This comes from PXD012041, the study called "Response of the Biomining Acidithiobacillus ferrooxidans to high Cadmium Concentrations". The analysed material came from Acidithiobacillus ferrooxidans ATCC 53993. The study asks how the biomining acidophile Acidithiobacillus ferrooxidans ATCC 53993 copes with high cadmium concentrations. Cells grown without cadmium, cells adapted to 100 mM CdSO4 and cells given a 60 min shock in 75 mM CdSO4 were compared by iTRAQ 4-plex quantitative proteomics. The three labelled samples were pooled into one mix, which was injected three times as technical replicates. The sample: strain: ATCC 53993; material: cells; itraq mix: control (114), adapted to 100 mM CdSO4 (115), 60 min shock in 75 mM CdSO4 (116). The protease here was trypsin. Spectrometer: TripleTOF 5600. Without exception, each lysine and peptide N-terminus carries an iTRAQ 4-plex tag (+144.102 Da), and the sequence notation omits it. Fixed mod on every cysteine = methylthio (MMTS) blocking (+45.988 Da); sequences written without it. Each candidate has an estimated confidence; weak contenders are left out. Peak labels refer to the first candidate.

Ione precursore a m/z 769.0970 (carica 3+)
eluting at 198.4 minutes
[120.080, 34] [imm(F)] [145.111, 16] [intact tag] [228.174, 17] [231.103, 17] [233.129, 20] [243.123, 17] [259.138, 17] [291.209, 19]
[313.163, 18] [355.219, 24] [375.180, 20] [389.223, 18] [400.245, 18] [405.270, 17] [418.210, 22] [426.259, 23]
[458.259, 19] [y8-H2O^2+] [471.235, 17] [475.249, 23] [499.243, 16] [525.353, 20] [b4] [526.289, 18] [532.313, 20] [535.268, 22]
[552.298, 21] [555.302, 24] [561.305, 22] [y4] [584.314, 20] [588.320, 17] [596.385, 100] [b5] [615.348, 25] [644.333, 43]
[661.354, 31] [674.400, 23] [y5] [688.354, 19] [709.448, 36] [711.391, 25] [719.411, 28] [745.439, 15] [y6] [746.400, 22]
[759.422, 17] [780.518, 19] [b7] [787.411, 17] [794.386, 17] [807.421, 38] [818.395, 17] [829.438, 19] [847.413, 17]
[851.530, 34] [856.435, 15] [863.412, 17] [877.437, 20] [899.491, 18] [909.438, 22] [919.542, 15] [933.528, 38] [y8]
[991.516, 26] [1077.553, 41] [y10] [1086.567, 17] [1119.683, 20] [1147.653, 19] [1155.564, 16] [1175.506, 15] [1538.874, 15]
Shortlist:
1. APIVAIAAFTESGSTALWLSR | fairly confident
Formula: C103[13C]3H169N26[15N]O30
Theoretical neutral mass: 2304.2600 Da
Precursor error: +4.0 ppm
Cleavages seen: 8 of 20
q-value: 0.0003
Source protein: Pyruvate kinase (pyk, A0A2W1K120)
Location: 368-388
Neutral mass: 2304.269 Da
Order not shown by the fragments: A1-V4, I6-A7, A8-E11, S12-G13, S14-T15, W18-R21